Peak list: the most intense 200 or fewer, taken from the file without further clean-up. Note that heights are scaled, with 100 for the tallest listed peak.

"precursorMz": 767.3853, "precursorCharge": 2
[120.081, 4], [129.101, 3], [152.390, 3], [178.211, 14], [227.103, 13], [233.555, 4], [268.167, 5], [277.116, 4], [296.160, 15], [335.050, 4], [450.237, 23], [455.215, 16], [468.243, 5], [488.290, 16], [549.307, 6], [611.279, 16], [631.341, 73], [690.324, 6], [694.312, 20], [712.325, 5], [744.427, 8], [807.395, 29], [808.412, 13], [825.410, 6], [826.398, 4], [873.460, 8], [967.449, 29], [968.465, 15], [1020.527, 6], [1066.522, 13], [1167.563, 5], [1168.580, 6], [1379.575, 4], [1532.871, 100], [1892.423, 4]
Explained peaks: y8 = 967.449 | b5-H2O = 450.237 | y4 = 488.290 | b3 = 296.160 | y9 = 1066.522 | b6-H2O = 549.307 | b5 = 468.243 | a3 = 268.167 | y10 = 1167.563 | y1-H2O = 129.101
Peptide call: (pyro)-QALATVSDYNPLMK (90%)
Formula: C68H108N16O22S
Theoretical neutral mass: 1532.7545 Da
Precursor mass error: +1.0 ppm
Intensity explained: 24%
Bonds covered: 5 of 13
Neutral mass: 1532.756 Da

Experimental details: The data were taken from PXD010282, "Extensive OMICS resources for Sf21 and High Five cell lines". Species listed for the study: Spodoptera frugiperda and Trichoplusia ni. Experimental condition: strain: High Five; material: cells; extract: tryptic peptides, high pH reversed-phase prefractionated; method: MaxQuant Andromeda peak list, HCD FTMS. Proteins were proteolysed with trypsin. Fragment m/z values are singly charged equivalents where a charge could be assigned, and as recorded otherwise.